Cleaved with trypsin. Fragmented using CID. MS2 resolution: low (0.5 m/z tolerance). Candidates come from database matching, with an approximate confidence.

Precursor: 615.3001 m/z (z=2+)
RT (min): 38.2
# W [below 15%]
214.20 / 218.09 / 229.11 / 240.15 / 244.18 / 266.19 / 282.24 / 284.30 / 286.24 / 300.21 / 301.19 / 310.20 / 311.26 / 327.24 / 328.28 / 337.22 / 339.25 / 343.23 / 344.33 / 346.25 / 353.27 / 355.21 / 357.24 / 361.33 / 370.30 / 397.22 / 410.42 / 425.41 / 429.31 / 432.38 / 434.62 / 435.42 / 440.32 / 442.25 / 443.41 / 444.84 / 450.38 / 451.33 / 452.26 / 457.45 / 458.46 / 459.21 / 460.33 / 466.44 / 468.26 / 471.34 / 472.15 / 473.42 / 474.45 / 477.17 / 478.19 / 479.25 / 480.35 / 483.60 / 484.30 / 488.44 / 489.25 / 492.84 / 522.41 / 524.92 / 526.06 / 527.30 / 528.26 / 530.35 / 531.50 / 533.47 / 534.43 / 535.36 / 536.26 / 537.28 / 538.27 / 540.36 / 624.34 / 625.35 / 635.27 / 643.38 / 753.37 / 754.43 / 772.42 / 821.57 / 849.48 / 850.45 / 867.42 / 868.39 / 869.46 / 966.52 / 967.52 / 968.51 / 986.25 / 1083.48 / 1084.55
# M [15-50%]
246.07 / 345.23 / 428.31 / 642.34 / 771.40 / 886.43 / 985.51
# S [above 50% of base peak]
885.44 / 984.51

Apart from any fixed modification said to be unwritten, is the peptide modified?
No, there is none to report.

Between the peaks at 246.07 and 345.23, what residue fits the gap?
The gap comes to 99.16. The residue that fits is valine (V), residue mass 99.07.

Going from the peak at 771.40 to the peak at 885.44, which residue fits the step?
The gap comes to 114.04. The residue that fits is asparagine (N), residue mass 114.04.

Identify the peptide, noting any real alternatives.
NMVNEGSTLHK (secure, 99%)

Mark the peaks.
{"885.44": "y8", "984.51": "y9", "642.34": "y6", "886.43": "y8 M+1", "345.23": "b3", "771.40": "y7", "985.51": "y9 M+1", "246.07": "b2", "643.38": "y6 M+1", "1083.48": "b10", "868.39": "y8-NH3", "443.41": "y8++", "867.42": "y8-H2O", "218.09": "a2", "772.42": "y7 M+1", "753.37": "y7-H2O", "967.52": "y9-NH3", "869.46": "y8-NH3 M+1", "266.19": "y2-H2O", "397.22": "y3", "1084.55": "b10 M+1", "966.52": "y9-H2O", "229.11": "b2-NH3", "327.24": "b3-H2O", "624.34": "y6-H2O", "459.21": "b4", "442.25": "b4-NH3", "968.51": "y9-NH3 M+1"}